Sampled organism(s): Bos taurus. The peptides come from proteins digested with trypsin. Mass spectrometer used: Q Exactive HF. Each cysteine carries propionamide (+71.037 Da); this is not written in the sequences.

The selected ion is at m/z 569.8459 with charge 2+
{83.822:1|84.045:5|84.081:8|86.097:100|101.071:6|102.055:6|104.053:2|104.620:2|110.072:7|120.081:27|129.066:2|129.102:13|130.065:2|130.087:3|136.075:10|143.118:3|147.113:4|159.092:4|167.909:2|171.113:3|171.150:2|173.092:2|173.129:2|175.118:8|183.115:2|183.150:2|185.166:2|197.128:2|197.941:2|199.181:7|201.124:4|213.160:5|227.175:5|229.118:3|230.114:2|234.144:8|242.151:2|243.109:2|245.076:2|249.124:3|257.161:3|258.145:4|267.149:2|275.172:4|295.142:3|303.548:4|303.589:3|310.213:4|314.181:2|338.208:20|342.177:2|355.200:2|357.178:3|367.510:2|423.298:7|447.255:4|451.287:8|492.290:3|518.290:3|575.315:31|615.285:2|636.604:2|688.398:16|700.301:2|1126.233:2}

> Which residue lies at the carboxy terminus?
It is lysine (K).

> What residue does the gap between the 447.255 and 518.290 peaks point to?
The gap is 71.035, which matches alanine (A), residue mass 71.037.

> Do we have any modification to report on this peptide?
Yes. Present: cyclisation to pyroglutamate on the N-terminus.

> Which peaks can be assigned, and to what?
84.045	a1
84.081	imm. K-NH3
86.097	imm. L/I
101.071	imm. Q
129.066	GA internal
129.102	y1-H2O
130.087	y1-NH3
143.118	LG-CO internal
147.113	y1
171.113	LG internal
197.128	a2
199.181	LL-CO internal
227.175	LL internal
234.144	y2
242.151	LGA internal
243.109	GAGG internal
310.213	a3
338.208	b3
423.298	a4
447.255	y5
451.287	b4
518.290	y6
575.315	y7
688.398	y8

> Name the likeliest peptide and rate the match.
{"(-17.03)-QLLLLGAGGVSK": 0.99}

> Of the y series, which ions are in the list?
y1, y2, y5, y6, y7 and y8.

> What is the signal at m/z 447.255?
The peak at m/z 447.255 is y5: the last 5 residues (GGVSK), charge 1+.

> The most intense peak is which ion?
m/z 86.097 is imm. L/I: the immonium ion of leucine or isoleucine.

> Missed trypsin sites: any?
No, none.